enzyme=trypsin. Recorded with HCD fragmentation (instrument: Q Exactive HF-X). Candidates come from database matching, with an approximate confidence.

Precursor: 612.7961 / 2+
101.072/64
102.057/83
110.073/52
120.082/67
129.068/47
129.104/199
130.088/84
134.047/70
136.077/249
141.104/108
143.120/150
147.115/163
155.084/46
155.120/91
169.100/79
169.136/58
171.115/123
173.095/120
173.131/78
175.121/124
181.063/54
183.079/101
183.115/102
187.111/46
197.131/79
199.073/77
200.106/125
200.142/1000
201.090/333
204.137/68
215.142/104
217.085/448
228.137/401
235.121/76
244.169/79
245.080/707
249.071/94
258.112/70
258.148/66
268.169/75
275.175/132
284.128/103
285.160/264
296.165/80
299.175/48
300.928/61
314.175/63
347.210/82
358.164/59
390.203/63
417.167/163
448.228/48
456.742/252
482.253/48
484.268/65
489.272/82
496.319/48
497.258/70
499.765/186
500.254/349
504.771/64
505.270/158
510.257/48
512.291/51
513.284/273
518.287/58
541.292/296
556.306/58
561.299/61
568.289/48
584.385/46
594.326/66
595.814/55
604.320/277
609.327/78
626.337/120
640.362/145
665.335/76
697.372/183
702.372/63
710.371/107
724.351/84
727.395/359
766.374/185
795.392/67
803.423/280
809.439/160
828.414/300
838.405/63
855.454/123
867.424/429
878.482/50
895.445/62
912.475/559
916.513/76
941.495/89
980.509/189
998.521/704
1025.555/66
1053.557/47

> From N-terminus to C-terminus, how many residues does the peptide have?
Number of residues: 10.

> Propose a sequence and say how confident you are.
DEITTM[Oxidation]LEEK
Posterior probability: 99%
Competing matches: nothing close

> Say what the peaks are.
- b2, 245.080
- a2, 217.085
- y7, 867.424
- y7-CH4SO, 803.423
- y1-H2O, 129.104
- y8, 980.509
- y6, 766.374
- y1, 147.115
- y1-NH3, 130.088
- immonium E, 102.057
- y8-CH4SO, 916.513
- y2-H2O, 258.148
- y6-CH4SO, 702.372
- b3, 358.164
- y4, 518.287
Likely also present: NIGIMAHVDAGK, 2+, precursor 613.33. Ions: y2 204.137, b2 228.137, y3 275.175, b3 285.160, y4 390.203, y5 489.272, y6 626.337, y7 697.372, y8 828.414, y9 941.495, y10 998.521